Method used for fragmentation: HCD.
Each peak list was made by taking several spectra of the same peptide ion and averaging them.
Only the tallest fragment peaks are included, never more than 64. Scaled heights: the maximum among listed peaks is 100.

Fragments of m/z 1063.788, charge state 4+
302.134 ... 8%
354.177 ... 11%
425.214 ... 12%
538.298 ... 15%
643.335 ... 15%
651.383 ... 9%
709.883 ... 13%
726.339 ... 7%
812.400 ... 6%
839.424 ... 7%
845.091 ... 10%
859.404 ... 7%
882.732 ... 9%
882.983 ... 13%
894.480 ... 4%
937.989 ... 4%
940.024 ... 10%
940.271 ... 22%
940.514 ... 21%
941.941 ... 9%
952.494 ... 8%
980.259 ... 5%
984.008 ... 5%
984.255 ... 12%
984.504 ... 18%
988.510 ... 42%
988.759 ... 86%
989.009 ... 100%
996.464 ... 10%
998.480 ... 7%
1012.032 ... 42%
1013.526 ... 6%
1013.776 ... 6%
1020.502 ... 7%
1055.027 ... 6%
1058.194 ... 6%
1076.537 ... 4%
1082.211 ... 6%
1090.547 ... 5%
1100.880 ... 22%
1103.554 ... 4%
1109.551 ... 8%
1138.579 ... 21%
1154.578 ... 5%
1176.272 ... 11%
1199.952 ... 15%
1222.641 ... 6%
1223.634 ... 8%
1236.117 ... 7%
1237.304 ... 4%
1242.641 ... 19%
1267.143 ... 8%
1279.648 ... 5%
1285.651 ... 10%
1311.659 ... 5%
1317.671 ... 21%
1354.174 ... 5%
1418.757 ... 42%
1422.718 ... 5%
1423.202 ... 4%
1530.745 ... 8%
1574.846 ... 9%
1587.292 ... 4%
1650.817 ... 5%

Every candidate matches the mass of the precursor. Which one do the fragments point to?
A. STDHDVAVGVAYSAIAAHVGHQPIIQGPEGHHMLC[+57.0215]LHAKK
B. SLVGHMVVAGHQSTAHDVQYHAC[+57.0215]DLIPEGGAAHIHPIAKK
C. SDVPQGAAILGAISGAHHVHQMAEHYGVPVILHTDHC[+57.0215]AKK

Option C.

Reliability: 0.99
Fragment annotation:
302.134 → b3
354.177 → int(PQGA)
425.214 → int(PQGAA)
538.298 → int(PQGAAI)
643.335 → y5
709.883 → y12++
726.339 → b8
839.424 → b9
859.404 → y7
937.989 → y16++
988.510 → y37++++
988.759 → y37++++ isotope
989.009 → y37++++ 2nd isotope
996.464 → y8
1020.502 → y27+++
1058.194 → y28+++
1100.880 → y30+++
1103.554 → y19++
1109.551 → y9
1138.579 → y31+++
1176.272 → y32+++
1199.952 → y33+++
1222.641 → y10
1223.634 → y34+++
1236.117 → y21++
1242.641 → y35+++
1285.651 → y22++
1317.671 → y37+++
1354.174 → y23++
1418.757 → y12
1422.718 → y24++
1423.202 → y24++ isotope
1574.846 → y14
1650.817 → y30++